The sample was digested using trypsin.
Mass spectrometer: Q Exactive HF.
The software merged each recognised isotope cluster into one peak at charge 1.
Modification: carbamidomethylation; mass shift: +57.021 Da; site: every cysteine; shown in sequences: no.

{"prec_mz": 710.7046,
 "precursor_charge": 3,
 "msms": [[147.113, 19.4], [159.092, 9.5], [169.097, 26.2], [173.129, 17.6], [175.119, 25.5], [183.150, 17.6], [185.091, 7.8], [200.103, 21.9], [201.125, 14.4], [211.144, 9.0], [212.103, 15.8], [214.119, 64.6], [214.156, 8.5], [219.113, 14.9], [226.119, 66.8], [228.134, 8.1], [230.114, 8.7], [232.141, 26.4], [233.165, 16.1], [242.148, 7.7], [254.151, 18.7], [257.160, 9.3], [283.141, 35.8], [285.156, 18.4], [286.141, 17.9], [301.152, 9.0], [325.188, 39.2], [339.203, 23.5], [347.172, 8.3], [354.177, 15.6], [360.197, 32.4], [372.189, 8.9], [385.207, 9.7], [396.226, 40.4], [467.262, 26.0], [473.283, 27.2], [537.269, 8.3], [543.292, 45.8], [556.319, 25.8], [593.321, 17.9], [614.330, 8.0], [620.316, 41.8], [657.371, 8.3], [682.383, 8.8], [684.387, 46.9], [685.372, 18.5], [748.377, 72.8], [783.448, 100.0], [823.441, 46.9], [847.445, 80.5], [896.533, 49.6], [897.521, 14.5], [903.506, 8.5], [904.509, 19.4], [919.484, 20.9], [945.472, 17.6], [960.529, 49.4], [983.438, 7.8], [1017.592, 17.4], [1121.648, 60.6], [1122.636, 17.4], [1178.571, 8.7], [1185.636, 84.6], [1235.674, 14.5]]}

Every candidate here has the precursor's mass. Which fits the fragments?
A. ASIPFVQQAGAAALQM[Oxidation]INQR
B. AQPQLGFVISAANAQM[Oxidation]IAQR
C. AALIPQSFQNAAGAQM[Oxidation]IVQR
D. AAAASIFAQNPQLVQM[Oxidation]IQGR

D, i.e. AAAASIFAQNPQLVQM[Oxidation]IQGR.

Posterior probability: 90%
Annotated peaks: 173.129: int SI-28 | 175.119: y1 | 200.103: int AQ | 201.125: int SI | 212.103: int NP | 214.119: b3 | 214.156: int QL-28 | 219.113: int FA | 226.119: int PQ | 228.134: int VQ | 230.114: int AAS | 232.141: y2 | 242.148: int QL | 257.160: a4 | 285.156: b4 | 301.152: int AAAS | 339.203: int PQL | 347.172: int FAQ | 354.177: b5-18 | 360.197: y3 | 372.189: b5 | 467.262: b6-18 | 473.283: y4 | 556.319: y5-64 | 593.321: y10^2+ | 614.330: b7-18 | 620.316: y5 | 685.372: b8-18 | 748.377: y6 | 783.448: y7-64 | 823.441: y14^2+ | 847.445: y7 | 896.533: y8-64 | 945.472: b10 | 960.529: y8 | 1121.648: y10-64 | 1185.636: y10